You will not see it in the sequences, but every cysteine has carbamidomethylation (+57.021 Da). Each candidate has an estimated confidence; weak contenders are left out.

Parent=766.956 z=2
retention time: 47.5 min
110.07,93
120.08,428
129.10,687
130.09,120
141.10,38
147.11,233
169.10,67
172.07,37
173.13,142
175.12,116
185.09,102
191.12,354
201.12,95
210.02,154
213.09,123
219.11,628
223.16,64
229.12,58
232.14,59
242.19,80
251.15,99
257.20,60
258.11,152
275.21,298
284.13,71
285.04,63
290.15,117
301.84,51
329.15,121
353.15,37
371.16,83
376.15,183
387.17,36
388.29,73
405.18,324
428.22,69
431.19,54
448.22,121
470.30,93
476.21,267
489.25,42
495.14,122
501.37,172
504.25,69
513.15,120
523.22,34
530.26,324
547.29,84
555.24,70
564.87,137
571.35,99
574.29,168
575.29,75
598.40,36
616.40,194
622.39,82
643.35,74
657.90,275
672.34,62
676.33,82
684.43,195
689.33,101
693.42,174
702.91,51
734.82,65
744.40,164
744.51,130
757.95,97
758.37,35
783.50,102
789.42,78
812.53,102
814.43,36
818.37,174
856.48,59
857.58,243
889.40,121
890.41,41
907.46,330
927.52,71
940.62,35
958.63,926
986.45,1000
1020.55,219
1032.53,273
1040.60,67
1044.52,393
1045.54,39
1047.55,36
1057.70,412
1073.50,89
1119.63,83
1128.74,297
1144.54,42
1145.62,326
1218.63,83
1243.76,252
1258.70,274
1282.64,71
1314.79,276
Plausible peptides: {"FAADAVTLKDIIKK": "almost certain"}
Formula: C71H121N17O20; Calculated monoisotopic mass: 1531.8974 Da; Bonds covered: 13 of 13; Observed mass: 1531.897 Da; Residues the ladder does not order: none
Explained peaks: {"imm(F)": 120.08, "y1-H2O": 129.10, "y1-NH3": 130.09, "y1": 147.11, "a2": 191.12, "b2": 219.11, "int. DI": 229.12, "int. LK": 242.19, "y2-H2O": 257.20, "int. AAD": 258.11, "y2": 275.21, "b3": 290.15, "int. AADA": 329.15, "b4-H2O": 387.17, "y3": 388.29, "b4": 405.18, "a5": 448.22, "b5": 476.21, "y4": 501.37, "a6": 547.29, "y10^2+": 564.87, "b6": 575.29, "y5-H2O": 598.40, "y5": 616.40, "y11^2+": 622.39, "y12^2+": 657.90, "b7": 676.33, "y13-H2O^2+": 684.43, "y13^2+": 693.42, "y6": 744.51, "precursor-H2O^2+": 757.95, "b8": 789.42, "y7": 857.58, "y8-H2O": 940.62, "y8": 958.63, "b10": 1032.53, "y9": 1057.70, "y10": 1128.74, "b11": 1145.62, "y11": 1243.76, "b12": 1258.70, "y12": 1314.79}
Looks chimeric with: SLNGDALSPSPDASPAEDNIGDR (3+), giving y1 175.12, b2 201.12, y5 574.29, b8 758.37, y7 818.37, y8 889.40, y9 986.45

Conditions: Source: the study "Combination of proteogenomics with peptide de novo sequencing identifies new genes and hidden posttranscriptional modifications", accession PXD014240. The sample was obtained from Sordaria macrospora. Recorded for this sample: strain: R19027 (wild type); genotype: wild type; genome: PRJNA391581; material: mycelium; time: 7 days; medium: BMM liquid medium; method: trypsin digestion, pH 8. The proteins were cleaved with trypsin.